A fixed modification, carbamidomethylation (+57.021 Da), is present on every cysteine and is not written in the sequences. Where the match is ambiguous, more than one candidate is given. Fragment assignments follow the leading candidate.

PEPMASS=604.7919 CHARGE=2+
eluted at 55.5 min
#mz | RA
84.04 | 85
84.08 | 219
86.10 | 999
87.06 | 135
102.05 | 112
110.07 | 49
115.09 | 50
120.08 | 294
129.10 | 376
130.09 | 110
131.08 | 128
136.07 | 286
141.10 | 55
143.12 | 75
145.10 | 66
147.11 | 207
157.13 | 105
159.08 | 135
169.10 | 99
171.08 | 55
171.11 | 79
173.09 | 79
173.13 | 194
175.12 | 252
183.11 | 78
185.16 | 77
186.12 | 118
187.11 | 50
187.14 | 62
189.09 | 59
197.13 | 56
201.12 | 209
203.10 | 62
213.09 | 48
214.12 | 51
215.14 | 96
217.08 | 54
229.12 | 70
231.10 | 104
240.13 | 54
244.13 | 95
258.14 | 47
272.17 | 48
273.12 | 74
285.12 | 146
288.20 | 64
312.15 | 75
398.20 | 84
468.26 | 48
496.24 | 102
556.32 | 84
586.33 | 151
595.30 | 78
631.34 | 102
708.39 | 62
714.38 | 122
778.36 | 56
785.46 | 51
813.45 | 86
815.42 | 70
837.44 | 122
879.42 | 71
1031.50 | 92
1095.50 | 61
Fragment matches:
mz,ion
175.12,y1+
288.20,y2+
631.34,y5+
778.36,y6+
879.42,y7+
1095.50,y9+
201.12,b2+
815.42,y7-CH4SO+
1031.50,y9-CH4SO+
183.11,b2-H2O+
312.15,b3-H2O+
173.13,a2+
84.04,immonium E-H2O
86.10,immonium L/I
102.05,immonium E
Putative peptide: ISETM(+15.99)N(+0.98)DLLR [strong, 95%]
Mods: oxidation on M5 and deamidation on N6; Formula: C49H85N13O20S; Calculated monoisotopic mass: 1207.5755 Da; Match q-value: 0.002; Observed mass: 1207.569 Da; Order not shown by the fragments: N6-L8

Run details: Digest: trypsin. Spectra from Q Exactive Plus, fragmentation method HCD.